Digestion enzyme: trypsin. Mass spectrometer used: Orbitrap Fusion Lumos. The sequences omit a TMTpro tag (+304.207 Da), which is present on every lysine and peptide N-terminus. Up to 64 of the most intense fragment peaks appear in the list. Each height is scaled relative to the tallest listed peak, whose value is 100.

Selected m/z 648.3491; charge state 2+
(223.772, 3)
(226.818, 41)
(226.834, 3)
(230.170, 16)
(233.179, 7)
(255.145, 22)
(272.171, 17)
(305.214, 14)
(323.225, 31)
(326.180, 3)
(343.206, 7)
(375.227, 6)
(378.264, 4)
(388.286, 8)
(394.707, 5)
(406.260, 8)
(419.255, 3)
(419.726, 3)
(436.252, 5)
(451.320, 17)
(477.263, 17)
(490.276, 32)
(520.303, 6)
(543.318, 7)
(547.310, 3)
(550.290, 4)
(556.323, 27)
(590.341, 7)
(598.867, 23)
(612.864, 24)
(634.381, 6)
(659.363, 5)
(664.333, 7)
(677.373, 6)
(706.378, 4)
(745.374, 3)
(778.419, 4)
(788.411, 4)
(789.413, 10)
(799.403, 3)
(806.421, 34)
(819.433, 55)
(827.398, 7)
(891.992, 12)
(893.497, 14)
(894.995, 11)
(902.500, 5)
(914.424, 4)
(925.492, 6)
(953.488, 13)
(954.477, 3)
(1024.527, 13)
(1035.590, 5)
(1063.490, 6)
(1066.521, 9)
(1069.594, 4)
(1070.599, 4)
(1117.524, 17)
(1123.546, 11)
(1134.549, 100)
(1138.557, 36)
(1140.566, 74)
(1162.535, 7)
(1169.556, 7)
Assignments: y2-17 (255.15) | y2 (272.17) | tag ion (305.21) | y3-17 (326.18) | y3 (343.21) | b2 (477.26) | y4 (490.28) | b3 (590.34) | b4-18 (659.36) | b4 (677.37) | a5 (778.42) | b5-18 (788.41) | b5 (806.42) | y7 (819.43) | a6 (925.49) | b6 (953.49) | b7 (1024.53)
Candidate: GDISEFAPR
ID confidence: very high
Elemental formula: C51[13C]7H91N13[15N]2O18
Calculated mass: 1294.6842 Da
Order not fixed by the main ion series: G1-D2, P8-R9